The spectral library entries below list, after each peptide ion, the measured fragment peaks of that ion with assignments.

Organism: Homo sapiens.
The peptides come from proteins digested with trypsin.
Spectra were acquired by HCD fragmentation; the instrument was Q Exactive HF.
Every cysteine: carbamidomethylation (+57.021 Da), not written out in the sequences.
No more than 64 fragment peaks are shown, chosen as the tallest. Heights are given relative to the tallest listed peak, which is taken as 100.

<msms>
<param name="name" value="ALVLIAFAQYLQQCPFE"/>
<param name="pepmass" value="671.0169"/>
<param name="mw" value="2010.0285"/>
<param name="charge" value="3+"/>
<mz>120.081 130.050 133.043 136.075 143.117 146.092 148.060 157.133 185.128 185.165 191.117 199.179 200.102 213.159 217.133 219.112 227.175 239.113 239.174 240.096 242.149 245.128 249.160 257.124 258.089 284.196 289.096 290.148 295.128 298.211 326.243 347.170 355.230 363.164 369.290 370.207 374.170 392.180 397.280 399.142 400.126 403.231 405.157 405.212 417.153 468.318 502.300 510.364 516.325 530.240 533.269 552.211 581.271 581.399 589.342 615.388 686.420 694.355 728.465 790.315 799.503 807.439 906.498 1090.625</mz>
<intensity>44 16 15 44 6 10 39 67 100 12 7 7 12 19 82 15 7 8 16 9 10 48 5 21 6 84 12 7 41 12 11 11 9 6 10 7 9 74 42 8 16 6 16 7 14 16 7 15 6 5 6 23 7 14 5 13 7 12 12 7 7 10 5 5</intensity>
<assignment>"Imm-F" "y1-H2O" "Imm-C(cam)" "Imm-Y" "" "" "y1" "a2" "b2" "int(LV-CO)" "int(AF-CO)" "int(LI-CO)" "int(AQ)" "int(LV)" "int(PF-CO)" "int(AF)" "int(LI)" "" "" "" "int(LQ)" "int(PF)" "" "int(QQ)" "int(CP)" "b3" "int(QC)" "int(AFA)" "y2" "int(LIA)" "int(LVL)" "int(FAQ)" "" "int(AQY)" "" "int(LQQ)" "y3-H2O" "y3" "b4" "" "" "int(IAFA)" "int(CPF)" "int(QYL)" "int(QQC)" "" "" "b5" "" "int(LQQC)" "int(QYLQ)" "y4" "" "b6" "" "" "" "" "b7" "y6-H2O" "b8" "" "" "b10"</assignment>
</msms>
Confidence: very high, 99%